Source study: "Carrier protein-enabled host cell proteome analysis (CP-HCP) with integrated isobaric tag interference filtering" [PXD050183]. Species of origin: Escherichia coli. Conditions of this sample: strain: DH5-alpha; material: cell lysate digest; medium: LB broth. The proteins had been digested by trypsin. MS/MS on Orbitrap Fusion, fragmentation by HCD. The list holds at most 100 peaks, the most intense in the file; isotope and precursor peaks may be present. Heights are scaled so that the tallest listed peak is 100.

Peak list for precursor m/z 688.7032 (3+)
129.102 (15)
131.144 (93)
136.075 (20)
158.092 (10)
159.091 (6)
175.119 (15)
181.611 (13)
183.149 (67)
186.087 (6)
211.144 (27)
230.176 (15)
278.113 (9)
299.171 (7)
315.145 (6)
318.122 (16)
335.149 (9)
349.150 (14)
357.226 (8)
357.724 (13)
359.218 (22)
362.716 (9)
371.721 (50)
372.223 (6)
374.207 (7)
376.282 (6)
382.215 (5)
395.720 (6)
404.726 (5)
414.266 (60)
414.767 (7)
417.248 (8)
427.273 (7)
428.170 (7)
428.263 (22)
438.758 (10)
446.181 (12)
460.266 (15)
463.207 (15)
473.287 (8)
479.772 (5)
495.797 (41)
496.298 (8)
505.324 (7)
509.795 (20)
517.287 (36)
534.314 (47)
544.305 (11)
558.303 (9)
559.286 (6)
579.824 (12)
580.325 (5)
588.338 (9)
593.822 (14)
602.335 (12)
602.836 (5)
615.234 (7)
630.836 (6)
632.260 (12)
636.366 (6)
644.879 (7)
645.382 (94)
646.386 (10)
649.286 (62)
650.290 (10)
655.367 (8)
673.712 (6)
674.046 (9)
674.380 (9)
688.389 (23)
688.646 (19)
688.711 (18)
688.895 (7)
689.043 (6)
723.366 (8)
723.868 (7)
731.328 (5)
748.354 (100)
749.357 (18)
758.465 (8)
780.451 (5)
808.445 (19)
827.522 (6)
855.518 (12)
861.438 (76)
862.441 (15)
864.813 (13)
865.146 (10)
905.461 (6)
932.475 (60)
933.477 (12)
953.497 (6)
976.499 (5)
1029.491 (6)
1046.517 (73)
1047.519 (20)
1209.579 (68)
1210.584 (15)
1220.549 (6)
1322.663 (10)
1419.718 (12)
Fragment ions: 175.119 (y1 +R), 335.149 (y2 +C[Carbamidomethyl]), 463.207 (y3 +Q), 649.286 (y4 +W), 748.354 (y5 +V), 861.438 (y6 +I), 932.475 (y7 +A), 1046.517 (y8 +N), 1209.579 (y9 +Y), 1322.663 (y10 +I), 1419.718 (y11 +P), 645.382 (b4), 371.721 (b5++ +P), 855.518 (b6 +I), 428.263 (b6++), 509.795 (b7++ +Y), 602.335 (b9++ +NA), 158.092 (y1-NH3), 318.122 (y2-NH3), 446.181 (y3-NH3), 632.260 (y4-NH3), 731.328 (y5-NH3), 1029.491 (y8-NH3), 362.716 (b5-H2O++), 558.303 (b8-NH3++), 593.822 (b9-NH3++), 827.522 (a6), 183.149 (int(PI-CO)), 186.087 (int(NA)), 211.144 (int(PI)), 278.113 (int(YN)), 299.171 (int(NAI)), 315.145 (int(WQ)), 349.150 (int(YNA)), 374.207 (int(PIY)), 559.286 (int(PIYNA)), 136.075 (imm Y), 159.091 (imm W), 131.144 (reporter), 372.223 (b5++ isotope), 602.836 (b9++ isotope), 646.386 (b4 isotope), 650.290 (y4 isotope), 749.357 (y5 isotope), 862.441 (y6 isotope), 933.477 (y7 isotope), 1047.519 (y8 isotope), 1210.584 (y9 isotope)
Interpretation: ETGK[TMT6plex]PIYNAIVWQC[Carbamidomethyl]R, very strong
Modifications: a TMT 6/10/11-plex tag on K4 and carbamidomethylation on C14
Chemical formula: C90[13C]4H147N24[15N]O25S
Calculated monoisotopic mass: 2063.0825 Da
Source protein: Glycerol kinase (glpK, P0A6F4)
Order taken from the database: E1-K4